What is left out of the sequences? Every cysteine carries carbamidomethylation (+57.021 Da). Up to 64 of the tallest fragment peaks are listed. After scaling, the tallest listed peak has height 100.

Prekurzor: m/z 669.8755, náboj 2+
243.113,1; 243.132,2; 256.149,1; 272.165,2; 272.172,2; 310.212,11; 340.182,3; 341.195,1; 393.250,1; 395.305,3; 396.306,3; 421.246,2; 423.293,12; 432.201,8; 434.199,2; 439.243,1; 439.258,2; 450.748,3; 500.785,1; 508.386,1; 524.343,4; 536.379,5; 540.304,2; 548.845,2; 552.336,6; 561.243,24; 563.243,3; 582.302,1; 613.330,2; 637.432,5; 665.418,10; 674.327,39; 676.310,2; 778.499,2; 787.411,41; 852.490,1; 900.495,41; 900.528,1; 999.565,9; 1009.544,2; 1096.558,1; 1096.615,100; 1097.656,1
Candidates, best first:
* LEPVLLIECPR	99%
PTMs: only the fixed ones | Precursor mass error: -0.9 ppm | Intensity explained: 89% | Bond coverage: 9 of 10 | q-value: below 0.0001 | From protein: Protein-export protein SecB (secB, B8GW20) | Protein's organism: Caulobacter vibrioides | Order not fixed by the main ion series: P10-R11
Labelled peaks:
243.132	b2
272.172	y2
310.212	int(PVL)
340.182	b3
421.246	b4-H2O
423.293	int(PVLL)
432.201	y3
439.258	b4
450.748	y7 2+
524.343	a5
536.379	int(PVLLI)
540.304	y9-NH3 2+
552.336	b5
561.243	y4
613.330	y10 2+
665.418	b6
674.327	y5
778.499	b7
787.411	y6
900.495	y7
999.565	y8
1096.615	y9

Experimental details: The sample analysed here came from Caulobacter vibrioides NA1000. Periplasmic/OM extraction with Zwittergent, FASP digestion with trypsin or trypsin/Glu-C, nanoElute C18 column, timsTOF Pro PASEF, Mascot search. Sample conditions: strain: NA1000; medium: PYE. Cleavage enzyme: trypsin. The instrument in this experiment was timsTOF Pro.